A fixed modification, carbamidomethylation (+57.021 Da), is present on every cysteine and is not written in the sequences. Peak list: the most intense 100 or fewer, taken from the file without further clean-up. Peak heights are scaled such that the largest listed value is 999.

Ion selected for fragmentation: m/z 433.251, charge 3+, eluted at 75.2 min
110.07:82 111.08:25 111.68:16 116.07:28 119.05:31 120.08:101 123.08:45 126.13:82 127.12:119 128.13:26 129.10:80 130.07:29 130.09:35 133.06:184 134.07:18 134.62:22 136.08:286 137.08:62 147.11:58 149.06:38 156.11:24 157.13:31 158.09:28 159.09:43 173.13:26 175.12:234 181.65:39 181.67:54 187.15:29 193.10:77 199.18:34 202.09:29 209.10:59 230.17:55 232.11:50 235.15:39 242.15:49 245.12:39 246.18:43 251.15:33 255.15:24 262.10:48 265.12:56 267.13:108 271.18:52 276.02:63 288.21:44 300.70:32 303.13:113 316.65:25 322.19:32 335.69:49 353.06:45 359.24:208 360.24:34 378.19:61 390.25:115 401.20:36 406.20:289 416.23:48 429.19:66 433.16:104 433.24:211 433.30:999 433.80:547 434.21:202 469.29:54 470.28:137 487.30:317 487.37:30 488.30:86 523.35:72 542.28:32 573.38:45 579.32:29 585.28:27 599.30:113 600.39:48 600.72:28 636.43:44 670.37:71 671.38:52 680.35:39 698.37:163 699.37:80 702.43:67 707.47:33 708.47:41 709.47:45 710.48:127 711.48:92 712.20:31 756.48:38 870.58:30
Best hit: GYAHIGVIQALR
Certainty: almost certain
Other candidates: nothing close
Explained intensity: 31%
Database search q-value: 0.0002
Peak identities:
y4: 487.30
imm. Y: 136.08
y1: 175.12
y3: 359.24
b7: 698.37
y4-NH3: 470.28
b6: 599.30
y4+i: 488.30
imm. H: 110.07
b7+i: 699.37
a2: 193.10
a7: 670.37
b4: 429.19
imm. Y+i: 137.08
y4-H2O: 469.29
a7+i: 671.38
y2-NH3: 271.18
y5: 600.39
y2: 288.21
b7-H2O: 680.35
y7: 756.48
a4: 401.20
y5²⁺: 300.70
b5: 542.28
y1-NH3: 158.09

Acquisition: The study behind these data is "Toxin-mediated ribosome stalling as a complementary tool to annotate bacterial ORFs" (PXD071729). Species of origin: Mycobacterium tuberculosis H37Rv. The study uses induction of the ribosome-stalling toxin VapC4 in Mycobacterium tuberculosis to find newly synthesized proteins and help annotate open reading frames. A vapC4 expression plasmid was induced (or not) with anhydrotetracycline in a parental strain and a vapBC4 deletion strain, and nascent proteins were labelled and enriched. The proteins underwent trypsin digestion. Instrument | Orbitrap Eclipse.